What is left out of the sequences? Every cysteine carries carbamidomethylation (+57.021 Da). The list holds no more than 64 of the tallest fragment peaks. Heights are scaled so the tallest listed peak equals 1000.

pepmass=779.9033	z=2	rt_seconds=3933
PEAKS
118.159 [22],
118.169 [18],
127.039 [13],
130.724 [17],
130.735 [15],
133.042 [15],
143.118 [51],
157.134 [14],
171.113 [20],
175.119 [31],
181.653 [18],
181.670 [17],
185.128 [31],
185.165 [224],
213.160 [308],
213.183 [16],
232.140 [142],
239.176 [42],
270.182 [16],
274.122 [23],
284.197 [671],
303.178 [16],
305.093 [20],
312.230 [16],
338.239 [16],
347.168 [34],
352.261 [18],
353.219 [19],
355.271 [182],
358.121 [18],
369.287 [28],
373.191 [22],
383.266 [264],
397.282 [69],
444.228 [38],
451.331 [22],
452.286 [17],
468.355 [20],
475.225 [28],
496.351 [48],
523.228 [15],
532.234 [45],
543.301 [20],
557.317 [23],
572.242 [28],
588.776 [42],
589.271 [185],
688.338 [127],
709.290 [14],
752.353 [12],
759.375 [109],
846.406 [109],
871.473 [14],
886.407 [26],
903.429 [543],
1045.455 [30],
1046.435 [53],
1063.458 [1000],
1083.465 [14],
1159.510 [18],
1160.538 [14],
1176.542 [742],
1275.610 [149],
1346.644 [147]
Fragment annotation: {"175.119": "y1", "232.140": "y2", "347.168": "y3", "475.225": "y4", "589.271": "y5", "688.338": "y6", "759.375": "y7", "846.406": "y8", "903.429": "y9", "1063.458": "y10", "532.234": "y10^2", "1176.542": "y11", "588.776": "y11^2", "1275.610": "y12", "1346.644": "y13", "213.160": "b2", "284.197": "b3", "383.266": "b4", "496.351": "b5", "871.473": "b9", "572.242": "y5-NH3", "886.407": "y9-NH3", "1045.455": "y10-H2O", "1046.435": "y10-NH3", "523.228": "y10-H2O^2", "1159.510": "y11-NH3", "185.165": "a2", "355.271": "a4", "468.355": "a5", "143.118": "int. AV-CO", "157.134": "int. LA-CO", "171.113": "int. AV", "185.128": "int. LA", "274.122": "int. IC", "305.093": "int. CGS", "373.191": "int. VIC", "397.282": "int. LAVI", "444.228": "int. AVIC", "133.042": "imm C(cam)"}
Proposed peptide: VLAVICGSAVNQDGR
Confidence: very strong
Formula: C64H111N21O22S; Theoretical neutral mass: 1557.7933 Da; Precursor error: -0.8 ppm; Matched intensity: 92%; Bonds covered: 13 of 14; Protein: Phenolphthiocerol/phthiocerol polyketide synthase subunit A (ppsA, P9WQE7); Protein's organism: Mycobacterium tuberculosis; Observed mass: 1557.792 Da; Order not shown by the fragments: V1-L2

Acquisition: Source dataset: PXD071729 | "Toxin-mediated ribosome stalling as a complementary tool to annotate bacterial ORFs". Organism(s): Mycobacterium tuberculosis H37Rv. Cleavage enzyme: trypsin. Acquisition was done on Orbitrap Eclipse.